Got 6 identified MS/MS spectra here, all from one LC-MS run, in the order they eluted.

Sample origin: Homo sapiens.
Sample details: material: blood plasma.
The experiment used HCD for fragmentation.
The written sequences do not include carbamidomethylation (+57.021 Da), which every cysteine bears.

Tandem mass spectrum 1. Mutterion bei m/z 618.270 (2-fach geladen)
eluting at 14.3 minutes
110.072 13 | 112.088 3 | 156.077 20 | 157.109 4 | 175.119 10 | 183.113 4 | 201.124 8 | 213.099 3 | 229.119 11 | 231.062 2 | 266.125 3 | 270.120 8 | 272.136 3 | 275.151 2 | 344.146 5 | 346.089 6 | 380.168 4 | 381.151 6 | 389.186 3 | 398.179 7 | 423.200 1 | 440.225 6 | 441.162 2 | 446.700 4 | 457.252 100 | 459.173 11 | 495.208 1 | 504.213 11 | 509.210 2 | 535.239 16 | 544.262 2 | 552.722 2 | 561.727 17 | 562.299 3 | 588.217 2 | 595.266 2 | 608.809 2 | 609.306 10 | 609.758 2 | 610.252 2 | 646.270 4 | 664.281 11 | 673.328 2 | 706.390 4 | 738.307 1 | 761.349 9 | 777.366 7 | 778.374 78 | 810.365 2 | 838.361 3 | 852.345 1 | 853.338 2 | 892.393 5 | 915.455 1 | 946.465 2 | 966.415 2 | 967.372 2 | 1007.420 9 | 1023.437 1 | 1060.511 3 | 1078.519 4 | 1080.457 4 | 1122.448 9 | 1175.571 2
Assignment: LDDDLEHQGGH (99%)
Assignments: 110.072 = imm. H; 156.077 = y(1)+; 201.124 = a(2)+; 213.099 = y(2)+; 229.119 = b(2)+; 231.062 = internal DD; 266.125 = internal HQ; 270.120 = y(3)+; 344.146 = b(3)+; 346.089 = internal DDD; 380.168 = y(4)-H2O+; 381.151 = y(4)-NH3+; 389.186 = y(7)++; 398.179 = y(4)+; 441.162 = b(4)-H2O+; 446.700 = y(8)++; 459.173 = b(4)+; 495.208 = y(9)-H2O++; 504.213 = y(9)++; 535.239 = y(5)+; 552.722 = y(10)-H2O++; 561.727 = y(10)++; 609.758 = prec-NH3++; 646.270 = y(6)-H2O+; 664.281 = y(6)+; 777.366 = y(7)+; 810.365 = a(7)+; 838.361 = b(7)+; 892.393 = y(8)+; 966.415 = b(8)+; 1007.420 = y(9)+; 1023.437 = b(9)+; 1080.457 = b(10)+; 1122.448 = y(10)+

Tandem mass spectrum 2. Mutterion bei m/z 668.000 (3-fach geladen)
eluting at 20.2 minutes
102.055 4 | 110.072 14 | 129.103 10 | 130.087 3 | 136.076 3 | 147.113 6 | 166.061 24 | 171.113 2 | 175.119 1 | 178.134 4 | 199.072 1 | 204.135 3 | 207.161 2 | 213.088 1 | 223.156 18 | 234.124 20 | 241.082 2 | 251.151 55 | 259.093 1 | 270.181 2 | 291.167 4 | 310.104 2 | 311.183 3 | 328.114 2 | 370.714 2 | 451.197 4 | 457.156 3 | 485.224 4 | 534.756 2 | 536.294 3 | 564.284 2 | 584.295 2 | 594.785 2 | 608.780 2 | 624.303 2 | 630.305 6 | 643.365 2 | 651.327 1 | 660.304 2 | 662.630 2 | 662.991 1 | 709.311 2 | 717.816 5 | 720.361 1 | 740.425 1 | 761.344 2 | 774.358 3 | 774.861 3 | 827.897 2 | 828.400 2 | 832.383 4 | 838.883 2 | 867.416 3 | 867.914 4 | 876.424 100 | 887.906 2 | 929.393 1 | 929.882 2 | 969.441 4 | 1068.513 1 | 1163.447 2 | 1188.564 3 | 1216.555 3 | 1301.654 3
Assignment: LHPGRPQPPAEEELCSGK (90%)
Assignments: 102.055 = imm. E; 110.072 = imm. H; 129.103 = y(1)-H2O+; 130.087 = y(1)-NH3+; 147.113 = y(1)+; 204.135 = y(2)+; 223.156 = a(2)+; 241.082 = internal EE-H2O; 251.151 = b(2)+; 259.093 = internal EE; 291.167 = y(3)+; 311.183 = internal PGR; 451.197 = y(4)+; 536.294 = internal PGRPQ; 564.284 = y(5)+; 608.780 = y(11)++; 630.305 = y(17)+++; 827.897 = y(15)++; 828.400 = y(15)++ iso1; 867.416 = y(16)-H2O++; 867.914 = y(16)-NH3++; 876.424 = y(16)++; 1216.555 = y(11)+

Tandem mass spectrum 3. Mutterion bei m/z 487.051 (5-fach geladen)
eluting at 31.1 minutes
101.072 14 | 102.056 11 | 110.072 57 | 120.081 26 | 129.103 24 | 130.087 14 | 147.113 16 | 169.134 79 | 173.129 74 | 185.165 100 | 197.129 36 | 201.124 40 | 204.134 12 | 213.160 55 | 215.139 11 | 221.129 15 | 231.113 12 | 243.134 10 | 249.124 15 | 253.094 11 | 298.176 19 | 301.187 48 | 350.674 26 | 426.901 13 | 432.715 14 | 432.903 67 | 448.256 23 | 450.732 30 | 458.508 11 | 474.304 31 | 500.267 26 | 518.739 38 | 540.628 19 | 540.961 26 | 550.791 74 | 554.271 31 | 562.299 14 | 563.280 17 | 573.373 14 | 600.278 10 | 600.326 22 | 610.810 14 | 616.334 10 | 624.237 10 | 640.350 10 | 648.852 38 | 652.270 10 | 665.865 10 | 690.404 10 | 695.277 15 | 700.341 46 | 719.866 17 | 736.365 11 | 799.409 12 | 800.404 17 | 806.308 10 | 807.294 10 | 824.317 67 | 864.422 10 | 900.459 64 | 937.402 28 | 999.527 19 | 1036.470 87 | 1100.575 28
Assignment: VLEAHDAQGDVPVTVTVHDFPGK (99%)
Assignments: 101.072 = imm. Q; 102.056 = imm. E; 110.072 = imm. H; 120.081 = imm. F; 129.103 = y(1)-H2O+; 130.087 = y(1)-NH3+; 147.113 = y(1)+; 169.134 = internal VP-CO; 173.129 = internal VT-CO; 185.165 = a(2)+; 197.129 = internal VP; 201.124 = internal VT; 204.134 = y(2)+; 213.160 = b(2)+; 215.139 = internal LE-CO; 243.134 = internal LE; 253.094 = internal HD; 298.176 = internal PVT; 301.187 = y(3)+; 350.674 = y(6)++; 432.715 = b(8)++; 432.903 = y(12)+++; 448.256 = y(4)+; 450.732 = y(8)++; 500.267 = y(9)++; 518.739 = b(10)++; 550.791 = y(10)++; 563.280 = y(5)+; 600.326 = y(11)++; 648.852 = y(12)++; 700.341 = y(6)+; 736.365 = b(7)+; 799.409 = y(7)+; 864.422 = b(8)+; 900.459 = y(8)+; 999.527 = y(9)+; 1036.470 = b(10)+; 1100.575 = y(10)+

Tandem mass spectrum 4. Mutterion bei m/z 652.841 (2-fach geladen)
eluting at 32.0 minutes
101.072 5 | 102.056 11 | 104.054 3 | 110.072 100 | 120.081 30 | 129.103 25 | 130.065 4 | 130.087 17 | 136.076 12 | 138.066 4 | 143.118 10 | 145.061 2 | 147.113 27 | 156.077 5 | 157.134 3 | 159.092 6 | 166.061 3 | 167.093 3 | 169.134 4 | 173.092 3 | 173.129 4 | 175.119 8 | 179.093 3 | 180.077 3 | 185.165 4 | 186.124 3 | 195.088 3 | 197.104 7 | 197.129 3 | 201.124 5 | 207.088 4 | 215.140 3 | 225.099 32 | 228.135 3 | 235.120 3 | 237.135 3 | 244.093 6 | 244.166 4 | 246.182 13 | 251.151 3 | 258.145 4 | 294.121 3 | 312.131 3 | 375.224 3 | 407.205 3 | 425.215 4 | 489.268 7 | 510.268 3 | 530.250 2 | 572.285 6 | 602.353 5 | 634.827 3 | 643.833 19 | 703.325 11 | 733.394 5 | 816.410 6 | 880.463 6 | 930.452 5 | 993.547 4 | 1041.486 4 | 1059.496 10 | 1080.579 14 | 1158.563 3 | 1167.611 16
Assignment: HSSLFMLNEVK (99%)
Assignments: 102.056 = imm. E; 104.054 = imm. M; 110.072 = imm. H; 120.081 = imm. F; 129.103 = y(1)-H2O+; 130.087 = y(1)-NH3+; 147.113 = y(1)+; 173.129 = internal SL-CO; 197.104 = a(2)+; 201.124 = internal SL; 207.088 = b(2)-H2O+; 225.099 = b(2)+; 228.135 = internal LN; 244.093 = internal NE; 246.182 = y(2)+; 294.121 = b(3)-H2O+; 312.131 = b(3)+; 375.224 = y(3)+; 407.205 = b(4)-H2O+; 425.215 = b(4)+; 489.268 = y(4)+; 530.250 = b(9)++; 572.285 = b(5)+; 602.353 = y(5)+; 643.833 = prec-H2O++; 703.325 = b(6)+; 733.394 = y(6)+; 816.410 = b(7)+; 880.463 = y(7)+; 930.452 = b(8)+; 993.547 = y(8)+; 1041.486 = b(9)-H2O+; 1059.496 = b(9)+; 1080.579 = y(9)+; 1158.563 = b(10)+; 1167.611 = y(10)+

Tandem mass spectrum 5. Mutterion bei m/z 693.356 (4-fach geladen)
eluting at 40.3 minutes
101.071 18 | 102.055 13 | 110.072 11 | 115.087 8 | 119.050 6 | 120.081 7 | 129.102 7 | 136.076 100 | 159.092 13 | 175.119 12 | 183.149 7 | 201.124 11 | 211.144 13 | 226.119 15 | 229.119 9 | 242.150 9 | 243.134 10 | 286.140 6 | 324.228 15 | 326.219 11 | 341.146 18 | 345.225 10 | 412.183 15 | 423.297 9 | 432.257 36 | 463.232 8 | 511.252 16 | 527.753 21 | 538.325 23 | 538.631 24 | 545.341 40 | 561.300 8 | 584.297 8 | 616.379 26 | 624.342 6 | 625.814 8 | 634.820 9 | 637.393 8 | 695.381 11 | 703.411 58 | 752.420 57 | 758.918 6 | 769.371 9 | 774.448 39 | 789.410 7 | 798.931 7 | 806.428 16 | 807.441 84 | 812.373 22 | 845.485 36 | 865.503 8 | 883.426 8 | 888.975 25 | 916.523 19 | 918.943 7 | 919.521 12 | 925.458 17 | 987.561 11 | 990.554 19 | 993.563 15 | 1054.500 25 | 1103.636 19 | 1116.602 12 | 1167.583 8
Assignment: AM[Oxidation]QHQTVLELTETGVEAAAASAISVAR (99%)
Assignments: 101.071 = imm. Q; 102.055 = imm. E; 110.072 = imm. H; 175.119 = y(1)+; 286.140 = internal GVE; 345.225 = y(3)+; 432.257 = y(4)+; 463.232 = b(8)++; 527.753 = b(9)++; 545.341 = y(5)+; 584.297 = b(10)++; 616.379 = y(6)+; 625.814 = b(11)-H2O++; 634.820 = b(11)++; 703.411 = y(7)+; 769.371 = b(14)-H2O++; 774.448 = y(8)+; 812.373 = b(7)+; 845.485 = y(9)+; 883.426 = b(16)-H2O++; 916.523 = y(10)+; 918.943 = b(17)-H2O++; 925.458 = b(8)+; 987.561 = y(11)+; 1054.500 = b(9)+; 1116.602 = y(12)+; 1167.583 = b(10)+

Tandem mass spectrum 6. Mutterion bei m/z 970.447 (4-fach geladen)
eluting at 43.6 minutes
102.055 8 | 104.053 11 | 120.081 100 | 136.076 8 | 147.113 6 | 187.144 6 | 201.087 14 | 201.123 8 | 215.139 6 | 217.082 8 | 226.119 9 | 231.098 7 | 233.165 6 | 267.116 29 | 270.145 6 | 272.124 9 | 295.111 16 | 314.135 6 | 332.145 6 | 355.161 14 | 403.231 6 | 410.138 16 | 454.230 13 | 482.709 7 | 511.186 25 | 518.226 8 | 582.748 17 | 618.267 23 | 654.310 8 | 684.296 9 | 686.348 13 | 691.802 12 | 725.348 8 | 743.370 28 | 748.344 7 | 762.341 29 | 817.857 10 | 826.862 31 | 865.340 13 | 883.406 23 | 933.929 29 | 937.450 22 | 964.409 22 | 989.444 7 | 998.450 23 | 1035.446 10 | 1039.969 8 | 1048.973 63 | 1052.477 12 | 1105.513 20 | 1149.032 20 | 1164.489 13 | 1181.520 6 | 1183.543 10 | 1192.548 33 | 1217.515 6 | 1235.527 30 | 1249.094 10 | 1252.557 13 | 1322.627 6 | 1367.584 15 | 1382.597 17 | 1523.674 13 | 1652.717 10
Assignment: MYDTPQEVAEAFLSSLTETIEGVDAEDGHGPGEQQK (99%)
Assignments: 102.055 = imm. E; 104.053 = imm. M; 120.081 = imm. F; 136.076 = imm. Y; 147.113 = y(1)+; 187.144 = internal LT-CO; 201.087 = internal AE; 201.123 = internal LS; 215.139 = internal LT; 217.082 = internal DT; 226.119 = internal PQ; 231.098 = internal TE; 267.116 = a(2)+; 272.124 = internal AEA; 295.111 = b(2)+; 314.135 = internal DTP; 332.145 = internal TET; 355.161 = internal PQE; 403.231 = y(3)+; 410.138 = b(3)+; 454.230 = internal PQEV; 511.186 = b(4)+; 518.226 = y(10)-NH3++; 582.748 = y(11)-NH3++; 618.267 = y(12)-NH3++; 654.310 = internal PQEVAE; 684.296 = y(13)++; 686.348 = y(6)+; 743.370 = y(7)+; 762.341 = y(15)++; 817.857 = y(16)-H2O++; 826.862 = y(16)++; 865.340 = b(7)+; 883.406 = y(17)++; 933.929 = y(18)++; 937.450 = y(9)+; 964.409 = b(8)+; 989.444 = y(19)-H2O++; 998.450 = y(19)++; 1035.446 = b(9)+; 1039.969 = y(20)-H2O++; 1048.973 = y(20)++; 1052.477 = y(10)+; 1105.513 = y(21)++; 1149.032 = y(22)++; 1164.489 = b(10)+; 1181.520 = y(11)+; 1183.543 = y(23)-H2O++; 1192.548 = y(23)++; 1217.515 = b(11)-H2O+; 1235.527 = b(11)+; 1249.094 = y(24)++; 1252.557 = y(12)+; 1322.627 = y(25)++; 1367.584 = y(13)+; 1382.597 = b(12)+; 1523.674 = y(15)+; 1652.717 = y(16)+